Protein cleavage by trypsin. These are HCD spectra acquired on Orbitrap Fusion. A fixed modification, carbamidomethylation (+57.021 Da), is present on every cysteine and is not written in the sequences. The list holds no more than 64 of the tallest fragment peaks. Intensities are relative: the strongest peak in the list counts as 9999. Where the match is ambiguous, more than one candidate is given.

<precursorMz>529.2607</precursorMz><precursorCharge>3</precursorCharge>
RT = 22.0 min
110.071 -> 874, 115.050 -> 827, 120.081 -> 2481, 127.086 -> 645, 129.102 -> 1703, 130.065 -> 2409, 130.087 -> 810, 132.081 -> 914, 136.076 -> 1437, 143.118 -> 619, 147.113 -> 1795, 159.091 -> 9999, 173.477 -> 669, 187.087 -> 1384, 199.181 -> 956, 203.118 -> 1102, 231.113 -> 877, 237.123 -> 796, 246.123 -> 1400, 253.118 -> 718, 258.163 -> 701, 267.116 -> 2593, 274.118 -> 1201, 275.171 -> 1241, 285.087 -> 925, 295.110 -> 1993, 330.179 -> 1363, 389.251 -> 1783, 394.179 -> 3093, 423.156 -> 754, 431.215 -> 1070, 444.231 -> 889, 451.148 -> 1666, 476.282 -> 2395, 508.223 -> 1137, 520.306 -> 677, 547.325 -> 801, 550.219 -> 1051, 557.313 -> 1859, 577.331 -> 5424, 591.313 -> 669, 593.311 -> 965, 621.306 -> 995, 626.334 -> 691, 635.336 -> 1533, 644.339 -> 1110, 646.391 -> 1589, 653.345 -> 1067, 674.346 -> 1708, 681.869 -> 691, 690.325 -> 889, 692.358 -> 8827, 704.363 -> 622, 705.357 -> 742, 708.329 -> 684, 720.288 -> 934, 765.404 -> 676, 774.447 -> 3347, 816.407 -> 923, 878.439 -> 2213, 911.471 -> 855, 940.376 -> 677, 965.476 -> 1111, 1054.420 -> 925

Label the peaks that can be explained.
115.05 internal GG | 120.08 F immonium | 129.10 y1-H2O+ | 130.09 y1-NH3+ | 147.11 y1+ | 159.09 W immonium | 231.11 b2-CH4SO+ | 246.12 internal SW-CO | 267.12 a2+ | 274.12 internal SW | 295.11 b2+ | 330.18 b3-CH4SO+ | 389.25 y2+ | 394.18 b3+ | 476.28 y3+ | 508.22 b5+ | 577.33 y4+ | 593.31 a6+ | 621.31 b6+ | 644.34 b7-CH4SO+ | 674.35 y5-H2O+ | 690.33 b7-H2O+ | 692.36 y5+ | 878.44 y6+ | 965.48 y7+

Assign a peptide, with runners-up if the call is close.
M[Oxidation]FVGGLSWDTSK[GG]K, probability 99%

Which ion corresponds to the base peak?
The peak at m/z 159.091 is the ion W immonium, which here means the immonium ion of tryptophan.